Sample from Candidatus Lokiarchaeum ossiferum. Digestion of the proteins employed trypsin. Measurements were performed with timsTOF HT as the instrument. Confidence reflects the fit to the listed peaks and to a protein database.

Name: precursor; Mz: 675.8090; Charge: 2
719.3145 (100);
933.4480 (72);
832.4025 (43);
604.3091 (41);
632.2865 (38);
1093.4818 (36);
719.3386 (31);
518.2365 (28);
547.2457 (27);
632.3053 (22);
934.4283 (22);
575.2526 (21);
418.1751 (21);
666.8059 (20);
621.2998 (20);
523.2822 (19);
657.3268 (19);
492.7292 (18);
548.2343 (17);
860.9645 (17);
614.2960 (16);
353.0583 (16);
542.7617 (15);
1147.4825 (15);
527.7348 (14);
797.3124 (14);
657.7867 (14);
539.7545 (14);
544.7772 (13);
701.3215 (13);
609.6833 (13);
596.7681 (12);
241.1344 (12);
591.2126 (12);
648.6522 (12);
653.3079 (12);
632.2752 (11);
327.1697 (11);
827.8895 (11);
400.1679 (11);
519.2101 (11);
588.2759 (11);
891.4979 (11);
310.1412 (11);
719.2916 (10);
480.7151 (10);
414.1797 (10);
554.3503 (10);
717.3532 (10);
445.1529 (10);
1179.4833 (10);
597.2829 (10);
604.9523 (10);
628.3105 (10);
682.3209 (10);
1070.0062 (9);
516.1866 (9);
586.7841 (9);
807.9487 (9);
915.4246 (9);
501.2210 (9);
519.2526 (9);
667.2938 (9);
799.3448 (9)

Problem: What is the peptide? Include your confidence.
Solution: GTVC[+57.0215]TISGGPGC[+57.0215]GK
Probability: 99%

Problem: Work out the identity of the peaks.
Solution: 719.3145 [y8], 933.4480 [y10], 832.4025 [y9], 604.3091 [a6], 632.2865 [y7], 1093.4818 [y11], 719.3386 [b7], 518.2365 [y5], 547.2457 [y11^2], 632.3053 [b6], 575.2526 [y6], 418.1751 [b4], 666.8059 [parent-H2O^2], 614.2960 [b6-H2O], 1147.4825 [b12], 701.3215 [b7-H2O], 596.7681 [y12^2], 400.1679 [b4-H2O], 915.4246 [y10-H2O], 501.2210 [b5-H2O], 667.2938 [parent-NH3^2]

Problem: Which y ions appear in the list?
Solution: y5, y6, y7, y8, y9, y10, y11 and y12.

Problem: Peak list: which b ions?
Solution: b4, b6, b7 and b12.

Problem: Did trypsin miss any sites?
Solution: No site was missed.